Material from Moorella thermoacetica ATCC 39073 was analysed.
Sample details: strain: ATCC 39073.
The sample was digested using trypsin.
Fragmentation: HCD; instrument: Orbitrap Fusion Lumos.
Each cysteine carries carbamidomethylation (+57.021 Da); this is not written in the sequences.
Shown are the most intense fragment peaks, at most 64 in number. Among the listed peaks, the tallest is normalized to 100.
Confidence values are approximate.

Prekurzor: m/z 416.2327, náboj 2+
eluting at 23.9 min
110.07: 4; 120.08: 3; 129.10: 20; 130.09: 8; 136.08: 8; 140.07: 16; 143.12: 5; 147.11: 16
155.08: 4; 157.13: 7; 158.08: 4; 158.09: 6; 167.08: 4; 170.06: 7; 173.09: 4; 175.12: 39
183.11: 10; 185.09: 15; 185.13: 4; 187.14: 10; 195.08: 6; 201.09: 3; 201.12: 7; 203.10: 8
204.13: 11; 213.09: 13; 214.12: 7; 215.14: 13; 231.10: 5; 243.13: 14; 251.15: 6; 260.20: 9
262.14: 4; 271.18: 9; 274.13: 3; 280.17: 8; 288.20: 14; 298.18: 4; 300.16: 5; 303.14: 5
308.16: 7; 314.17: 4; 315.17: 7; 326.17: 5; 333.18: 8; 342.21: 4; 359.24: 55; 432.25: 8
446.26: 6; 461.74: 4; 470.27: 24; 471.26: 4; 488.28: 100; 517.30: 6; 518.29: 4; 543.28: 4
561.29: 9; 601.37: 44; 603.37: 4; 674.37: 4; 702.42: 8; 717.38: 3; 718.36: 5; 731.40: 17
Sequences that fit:
* ETIEAIR (0.99)
Modifications: none
Elemental formula: C35H62N10O13
Mass error: +1.3 ppm
Intensity explained: 58%
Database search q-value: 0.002
What each peak is:
mz,ion
175.12,y1 +R
288.20,y2 +I
359.24,y3 +A
488.28,y4 +E
601.37,y5 +I
702.42,y6 +T
231.10,b2 +ET
158.09,y1-NH3
271.18,y2-NH3
342.21,y3-NH3
470.27,y4-H2O
471.26,y4-NH3
213.09,b2-H2O
326.17,b3-H2O
203.10,a2
157.13,AI-CO internal
173.09,EA-CO internal
185.13,AI internal
187.14,TI-CO internal
201.09,EA internal
215.14,TI internal
243.13,IE internal
314.17,IEA internal